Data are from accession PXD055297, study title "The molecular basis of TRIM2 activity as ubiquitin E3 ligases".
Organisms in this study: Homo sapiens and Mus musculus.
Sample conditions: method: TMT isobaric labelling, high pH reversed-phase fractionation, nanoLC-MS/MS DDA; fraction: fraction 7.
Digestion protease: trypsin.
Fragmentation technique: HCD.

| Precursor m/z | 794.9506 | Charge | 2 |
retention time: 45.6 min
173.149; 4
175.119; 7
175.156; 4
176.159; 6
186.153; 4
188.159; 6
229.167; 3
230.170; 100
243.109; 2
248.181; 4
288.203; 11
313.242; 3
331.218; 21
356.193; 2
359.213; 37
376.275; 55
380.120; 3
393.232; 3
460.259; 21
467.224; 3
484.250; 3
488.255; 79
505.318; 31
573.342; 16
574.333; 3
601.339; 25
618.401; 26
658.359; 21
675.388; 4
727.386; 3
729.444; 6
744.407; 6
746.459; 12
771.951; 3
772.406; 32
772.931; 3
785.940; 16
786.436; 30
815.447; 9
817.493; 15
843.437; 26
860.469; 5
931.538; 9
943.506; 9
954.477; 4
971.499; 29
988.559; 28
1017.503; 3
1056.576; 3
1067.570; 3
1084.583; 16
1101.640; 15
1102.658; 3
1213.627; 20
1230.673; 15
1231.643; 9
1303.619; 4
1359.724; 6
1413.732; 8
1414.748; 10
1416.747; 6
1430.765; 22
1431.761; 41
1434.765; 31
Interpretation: (tmt)-EEIGNAQLEK(tmt), very strong
Modified residues: a TMT 6/10/11-plex tag on the N-terminus and a TMT 6/10/11-plex tag on K10 | Theoretical neutral mass: 1587.8874 Da | Precursor mass error: -0.5 ppm | Matched intensity: 74% | Protein's organism: Mus musculus | Measured neutral mass: 1587.887 Da | Residues the ladder does not order: none
Annotation: 230.170: intact tag, 243.109: GNA internal, 331.218: a1, 356.193: IGNA internal, 359.213: b1, 376.275: y1, 460.259: a2, 488.255: b2, 505.318: y2, 573.342: a3, 601.339: b3, 618.401: y3, 658.359: b4, 744.407: a5, 746.459: y4, 772.406: b5, 785.940: p-H2O(2+), 786.436: p-NH3(2+), 815.447: a6, 817.493: y5, 843.437: b6, 931.538: y6, 943.506: a7, 954.477: b7-NH3, 971.499: b7, 988.559: y7, 1084.583: b8, 1101.640: y8, 1213.627: b9